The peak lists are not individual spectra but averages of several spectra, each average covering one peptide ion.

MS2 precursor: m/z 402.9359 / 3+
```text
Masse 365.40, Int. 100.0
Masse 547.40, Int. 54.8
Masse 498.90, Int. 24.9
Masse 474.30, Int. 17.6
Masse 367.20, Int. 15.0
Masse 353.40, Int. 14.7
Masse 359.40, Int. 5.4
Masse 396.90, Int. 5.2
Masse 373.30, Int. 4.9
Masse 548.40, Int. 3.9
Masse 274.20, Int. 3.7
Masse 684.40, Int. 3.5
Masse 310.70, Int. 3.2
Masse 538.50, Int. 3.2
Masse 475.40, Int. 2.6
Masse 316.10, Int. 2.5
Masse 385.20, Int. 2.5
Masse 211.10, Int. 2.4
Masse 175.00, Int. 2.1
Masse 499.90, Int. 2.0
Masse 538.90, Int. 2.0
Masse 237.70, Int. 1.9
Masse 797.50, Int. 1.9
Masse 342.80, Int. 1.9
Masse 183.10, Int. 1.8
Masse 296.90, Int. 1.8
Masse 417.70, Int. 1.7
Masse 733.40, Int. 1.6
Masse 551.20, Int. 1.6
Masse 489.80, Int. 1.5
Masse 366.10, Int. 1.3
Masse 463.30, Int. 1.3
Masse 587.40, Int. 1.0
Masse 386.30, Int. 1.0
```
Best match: LPAKLPITVVR, almost certain, 99%
Modified residues: none
Formula: C57H103N15O13
Monoisotopic mass: 1205.7860 Da
Backbone bonds with an ion: 9 of 10
Protein: tRNA modification GTPase MnmE (mnmE, P25522)
Position in protein: 324-334
Residues whose order the peaks leave open: A3-K4
Annotation:
175.00  y1
274.20  y2
373.30  y3
474.30  y4
587.40  y5
684.40  y6
797.50  y7
498.90  y9++
547.40  y10++
365.40  y10+++
211.10  b2
310.70  b6++
367.20  b7++
538.50  y10-H2O++
396.90  precursor-H2O+++
475.40  y4 13C

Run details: Organism(s): Escherichia coli. Fragmentation was carried out by CID. Fragment tolerance: 0.5 m/z.